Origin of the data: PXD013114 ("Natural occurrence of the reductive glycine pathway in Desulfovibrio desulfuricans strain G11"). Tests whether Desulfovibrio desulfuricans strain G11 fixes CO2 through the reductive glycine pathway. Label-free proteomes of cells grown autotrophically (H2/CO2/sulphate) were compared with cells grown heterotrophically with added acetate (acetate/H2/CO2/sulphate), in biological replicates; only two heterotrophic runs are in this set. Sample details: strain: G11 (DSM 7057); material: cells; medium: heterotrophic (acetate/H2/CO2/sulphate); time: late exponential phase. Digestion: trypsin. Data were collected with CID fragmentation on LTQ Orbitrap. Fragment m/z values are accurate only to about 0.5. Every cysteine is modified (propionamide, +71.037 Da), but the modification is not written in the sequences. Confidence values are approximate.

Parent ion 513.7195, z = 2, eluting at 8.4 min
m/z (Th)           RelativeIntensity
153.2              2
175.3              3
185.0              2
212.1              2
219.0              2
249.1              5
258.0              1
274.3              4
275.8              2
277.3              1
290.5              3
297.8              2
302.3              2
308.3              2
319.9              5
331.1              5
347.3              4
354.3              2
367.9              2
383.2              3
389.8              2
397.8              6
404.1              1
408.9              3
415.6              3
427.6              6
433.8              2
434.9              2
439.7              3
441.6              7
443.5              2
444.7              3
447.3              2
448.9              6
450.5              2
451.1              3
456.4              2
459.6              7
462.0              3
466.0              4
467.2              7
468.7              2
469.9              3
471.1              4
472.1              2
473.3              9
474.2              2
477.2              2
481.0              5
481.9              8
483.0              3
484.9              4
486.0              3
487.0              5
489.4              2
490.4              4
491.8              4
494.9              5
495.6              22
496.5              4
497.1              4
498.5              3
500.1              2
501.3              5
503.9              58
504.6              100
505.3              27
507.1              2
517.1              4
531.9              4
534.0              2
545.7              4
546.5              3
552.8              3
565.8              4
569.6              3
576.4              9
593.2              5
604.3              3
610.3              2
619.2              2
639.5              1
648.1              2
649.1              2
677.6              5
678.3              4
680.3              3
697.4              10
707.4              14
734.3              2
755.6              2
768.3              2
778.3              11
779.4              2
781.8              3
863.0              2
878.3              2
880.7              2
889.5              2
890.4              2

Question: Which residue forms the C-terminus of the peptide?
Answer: Arginine, R.

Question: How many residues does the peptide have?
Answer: Number of residues: 9.

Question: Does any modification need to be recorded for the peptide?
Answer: Yes. Modification entry: oxidation on M1.

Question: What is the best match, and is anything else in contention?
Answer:
#1 M(ox)TAMDNATR (0.99)

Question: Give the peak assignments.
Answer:
504.6 precursor-H2O²⁺
707.4 y6
778.3 y7
576.4 y5
249.1 b2
347.3 y3
451.1 b4
680.3 b6
779.4 y7 isotope

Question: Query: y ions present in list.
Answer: y3, y5, y6 and y7.

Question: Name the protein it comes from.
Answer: ATP synthase gamma chain (atpG, A0ABQ0ECP6), residues 249 to 257.

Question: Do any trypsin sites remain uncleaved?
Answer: There are none.